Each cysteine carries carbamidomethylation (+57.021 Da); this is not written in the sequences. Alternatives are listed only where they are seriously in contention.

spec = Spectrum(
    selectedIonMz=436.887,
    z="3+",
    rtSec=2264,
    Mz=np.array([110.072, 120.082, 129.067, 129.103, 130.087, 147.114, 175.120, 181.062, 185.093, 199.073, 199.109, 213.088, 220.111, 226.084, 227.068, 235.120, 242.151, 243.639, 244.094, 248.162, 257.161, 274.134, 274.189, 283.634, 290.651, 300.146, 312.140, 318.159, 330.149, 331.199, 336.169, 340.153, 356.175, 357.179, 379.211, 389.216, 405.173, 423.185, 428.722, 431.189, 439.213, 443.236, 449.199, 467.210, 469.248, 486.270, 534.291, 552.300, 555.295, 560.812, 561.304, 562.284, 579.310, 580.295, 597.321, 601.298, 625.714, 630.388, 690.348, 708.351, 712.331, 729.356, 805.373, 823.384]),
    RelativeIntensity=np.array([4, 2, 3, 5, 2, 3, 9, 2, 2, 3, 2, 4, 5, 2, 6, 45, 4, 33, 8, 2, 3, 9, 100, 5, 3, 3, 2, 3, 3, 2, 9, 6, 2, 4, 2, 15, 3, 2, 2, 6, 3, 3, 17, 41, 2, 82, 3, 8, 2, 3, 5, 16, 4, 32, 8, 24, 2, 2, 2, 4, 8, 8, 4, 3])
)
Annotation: 175.12 y1 +R, 274.19 y2 +V, 389.22 y3 +D, 486.27 y4 +P, 243.64 y4^2+, 601.30 y5 +D, 729.36 y6 +Q, 235.12 b2 +HP, 336.17 b3 +T, 467.21 b4 +M, 580.30 b5 +L, 290.65 b5^2+, 708.35 b6 +Q, 823.38 b7 +D, 257.16 y2-NH3, 469.25 y4-NH3, 712.33 y6-NH3, 356.18 y6-H2O^2+, 318.16 b3-H2O, 449.20 b4-H2O, 562.28 b5-H2O, 690.35 b6-H2O, 805.37 b7-H2O, 439.21 a4, 552.30 a5, 185.09 DP-CO internal, 199.11 PT internal, 213.09 DP internal, 242.15 LQ internal, 244.09 QD internal, 312.14 PTM-H2O internal, 330.15 PTM internal, 357.18 LQD internal, 443.24 PTML internal, 110.07 imm(H)
Sequences that fit:
#1 HPTMLQDPDVR - 99%
Modified residues: none | Formula: C55H89N17O18S | Theoretical neutral mass: 1307.6292 Da | Share of listed intensity explained: 83% | Backbone bonds with an ion: 9 of 10 | Order not shown by the fragments: H1-P2

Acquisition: Species: Homo sapiens. Fragmentation was carried out by HCD.